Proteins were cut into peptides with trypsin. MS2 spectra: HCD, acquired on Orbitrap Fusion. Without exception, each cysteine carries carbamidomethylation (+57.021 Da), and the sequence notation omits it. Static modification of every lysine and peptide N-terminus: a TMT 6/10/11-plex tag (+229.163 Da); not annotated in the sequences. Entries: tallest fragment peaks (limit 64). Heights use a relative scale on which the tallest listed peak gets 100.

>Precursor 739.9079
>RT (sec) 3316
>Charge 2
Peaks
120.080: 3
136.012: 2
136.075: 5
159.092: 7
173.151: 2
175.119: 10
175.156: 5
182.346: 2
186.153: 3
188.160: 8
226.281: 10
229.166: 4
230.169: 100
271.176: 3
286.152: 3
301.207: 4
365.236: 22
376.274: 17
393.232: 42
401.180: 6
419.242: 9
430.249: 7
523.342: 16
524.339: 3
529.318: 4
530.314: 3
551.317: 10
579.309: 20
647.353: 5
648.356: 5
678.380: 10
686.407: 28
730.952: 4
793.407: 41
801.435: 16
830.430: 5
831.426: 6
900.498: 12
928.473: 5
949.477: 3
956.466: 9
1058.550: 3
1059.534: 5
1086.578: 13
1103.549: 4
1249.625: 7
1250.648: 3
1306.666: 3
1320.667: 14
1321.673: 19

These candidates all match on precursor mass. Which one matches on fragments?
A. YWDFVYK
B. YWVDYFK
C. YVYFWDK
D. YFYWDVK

Choice B, YWVDYFK. The b and y ion matches total 6 for A, 12 for B, 4 for C and 4 for D.

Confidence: 0.99
Assigned peaks: 120.08 (immonium F), 136.08 (immonium Y), 159.09 (immonium W), 230.17 (tag ion), 286.15 (int(WV)), 365.24 (a1), 376.27 (y1), 393.23 (b1), 401.18 (int(WVD)), 523.34 (y2), 551.32 (a2), 579.31 (b2), 678.38 (b3), 686.41 (y3), 793.41 (b4), 801.44 (y4), 900.50 (y5), 928.47 (a5), 956.47 (b5), 1086.58 (y6), 1103.55 (b6)